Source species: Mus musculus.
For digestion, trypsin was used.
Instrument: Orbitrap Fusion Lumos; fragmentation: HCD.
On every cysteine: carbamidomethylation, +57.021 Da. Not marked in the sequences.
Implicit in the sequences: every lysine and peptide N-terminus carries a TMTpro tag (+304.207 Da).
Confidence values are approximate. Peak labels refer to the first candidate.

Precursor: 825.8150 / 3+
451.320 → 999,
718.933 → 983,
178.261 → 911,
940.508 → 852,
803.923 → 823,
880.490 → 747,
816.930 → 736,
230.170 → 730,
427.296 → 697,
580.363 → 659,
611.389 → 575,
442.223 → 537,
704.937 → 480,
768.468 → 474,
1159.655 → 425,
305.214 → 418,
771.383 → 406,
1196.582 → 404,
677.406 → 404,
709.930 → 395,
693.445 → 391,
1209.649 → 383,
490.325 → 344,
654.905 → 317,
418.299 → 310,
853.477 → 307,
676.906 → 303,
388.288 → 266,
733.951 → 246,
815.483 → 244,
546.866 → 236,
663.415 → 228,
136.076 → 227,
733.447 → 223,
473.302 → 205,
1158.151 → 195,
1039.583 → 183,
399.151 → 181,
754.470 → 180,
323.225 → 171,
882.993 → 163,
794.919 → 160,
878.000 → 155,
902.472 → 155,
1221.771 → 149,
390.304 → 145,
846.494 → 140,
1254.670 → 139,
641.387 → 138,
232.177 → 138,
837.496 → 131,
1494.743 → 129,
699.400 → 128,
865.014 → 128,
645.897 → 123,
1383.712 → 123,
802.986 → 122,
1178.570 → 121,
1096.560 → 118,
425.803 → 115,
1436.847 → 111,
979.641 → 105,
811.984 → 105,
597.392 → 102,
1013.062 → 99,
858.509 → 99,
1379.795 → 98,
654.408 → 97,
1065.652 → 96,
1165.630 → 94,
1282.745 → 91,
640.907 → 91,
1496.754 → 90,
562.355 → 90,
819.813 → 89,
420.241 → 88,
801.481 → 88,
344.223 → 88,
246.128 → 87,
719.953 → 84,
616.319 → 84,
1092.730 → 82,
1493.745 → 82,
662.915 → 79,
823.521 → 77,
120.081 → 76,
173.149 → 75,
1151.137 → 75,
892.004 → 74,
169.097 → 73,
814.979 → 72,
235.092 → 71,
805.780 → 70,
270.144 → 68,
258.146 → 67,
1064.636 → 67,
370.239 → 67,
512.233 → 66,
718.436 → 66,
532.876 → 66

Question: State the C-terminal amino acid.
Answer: Lysine (K)

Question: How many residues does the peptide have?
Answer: Residue count: 13.

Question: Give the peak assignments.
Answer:
451.320	y1
580.363	y2
693.445	y3
853.477	y4
940.508	y5
1039.583	y6
1254.670	y8
1383.712	y9
418.299	b1
425.803	b2^2
979.641	b3
490.325	b3^2
1092.730	b4
546.866	b4^2
1221.771	b5
611.389	b5^2
654.905	b6^2
718.933	b7^2
768.468	b8^2
811.984	b9^2
892.004	b10^2
1013.062	b12^2
562.355	y2-18
645.897	b6-18^2
709.930	b7-18^2
802.986	b9-18^2
882.993	b10-18^2
390.304	a1
819.813	precursor-18^3
305.214	intact tag

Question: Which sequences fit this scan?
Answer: LKELESQVSCLEK (prob. 0.99)